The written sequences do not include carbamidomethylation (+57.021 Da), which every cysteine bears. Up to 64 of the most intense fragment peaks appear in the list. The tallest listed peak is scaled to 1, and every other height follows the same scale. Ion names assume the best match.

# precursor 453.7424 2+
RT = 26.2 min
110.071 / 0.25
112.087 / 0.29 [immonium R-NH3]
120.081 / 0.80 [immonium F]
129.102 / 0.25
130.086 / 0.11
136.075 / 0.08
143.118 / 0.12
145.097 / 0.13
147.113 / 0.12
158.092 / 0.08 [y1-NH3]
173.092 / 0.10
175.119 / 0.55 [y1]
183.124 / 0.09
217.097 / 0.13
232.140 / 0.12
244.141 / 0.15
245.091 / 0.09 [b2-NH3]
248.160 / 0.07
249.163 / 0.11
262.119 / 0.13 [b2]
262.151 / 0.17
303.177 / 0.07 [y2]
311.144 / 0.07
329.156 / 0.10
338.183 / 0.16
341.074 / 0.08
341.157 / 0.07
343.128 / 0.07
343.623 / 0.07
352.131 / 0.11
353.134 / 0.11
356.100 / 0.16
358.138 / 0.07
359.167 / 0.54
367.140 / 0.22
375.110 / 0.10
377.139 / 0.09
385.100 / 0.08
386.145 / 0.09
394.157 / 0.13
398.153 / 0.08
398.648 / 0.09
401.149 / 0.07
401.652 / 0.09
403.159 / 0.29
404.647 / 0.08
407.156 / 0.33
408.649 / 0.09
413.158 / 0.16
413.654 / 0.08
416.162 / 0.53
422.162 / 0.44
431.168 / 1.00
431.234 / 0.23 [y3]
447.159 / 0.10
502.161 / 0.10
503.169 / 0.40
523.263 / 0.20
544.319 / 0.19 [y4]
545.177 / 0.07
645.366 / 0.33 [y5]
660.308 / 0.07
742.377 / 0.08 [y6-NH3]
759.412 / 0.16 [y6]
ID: FNTLQQR [confident]
PTMs: none
Share of listed intensity explained: 26%
Backbone bonds with an ion: 6 of 6
Measured neutral mass: 905.470 Da
Order not shown by the fragments: none

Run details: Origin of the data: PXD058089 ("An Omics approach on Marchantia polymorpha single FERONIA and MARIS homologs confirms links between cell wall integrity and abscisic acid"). The biological material was derived from Marchantia polymorpha. Thalli with rhizoids ground, urea/DTT extraction, chloroform-methanol precipitation, trypsin digest; pooled library SCX StageTip fractionation; EASY-nLC 1200 C18 nanoLC, Q Exactive Plus, data-dependent Top15 HCD. Conditions of this sample: run type: fraction series; material: thallus with rhizoids; pooled conditions: Tak-1, Tak-2, Mpfer-1, Mpmri-1; extract: strong cation exchange fractionation; fraction: SCX fraction 8. Proteolytic enzyme: trypsin. Measured on Q Exactive Plus (HCD).